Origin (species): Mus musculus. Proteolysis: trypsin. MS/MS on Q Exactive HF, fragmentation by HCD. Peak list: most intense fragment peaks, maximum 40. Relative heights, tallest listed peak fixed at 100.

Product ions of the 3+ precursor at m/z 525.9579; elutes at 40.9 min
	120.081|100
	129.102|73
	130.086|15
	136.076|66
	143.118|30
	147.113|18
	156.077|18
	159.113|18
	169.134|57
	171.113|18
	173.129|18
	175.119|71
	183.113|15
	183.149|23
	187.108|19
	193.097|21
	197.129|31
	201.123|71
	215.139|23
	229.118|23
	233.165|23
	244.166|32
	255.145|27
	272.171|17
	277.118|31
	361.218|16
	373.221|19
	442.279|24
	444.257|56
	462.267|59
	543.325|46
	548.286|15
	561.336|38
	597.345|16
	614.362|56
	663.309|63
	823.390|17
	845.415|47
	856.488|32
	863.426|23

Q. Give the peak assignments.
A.
y1+ +R 175.12
y2+ +P 272.17
y3+ +T 373.22
y4+ +A 444.26
y5+ +V 543.33
y6+ +A 614.36
b4+ 548.29
b5+ +D 663.31
b7+ +IS 863.43
y2-NH3+ 255.15
b7-H2O+ 845.42
imm Y 136.08

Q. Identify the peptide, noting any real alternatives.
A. RDYIDISVAVATPR
Estimated probability: 0.90
Runners-up: -

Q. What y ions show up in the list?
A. y1, y2, y3, y4, y5 and y6.

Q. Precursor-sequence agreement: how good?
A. m/z (calc) = 525.9545; error = +6.5 ppm.

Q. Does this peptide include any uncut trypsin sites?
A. Missed sites: 1, after R1.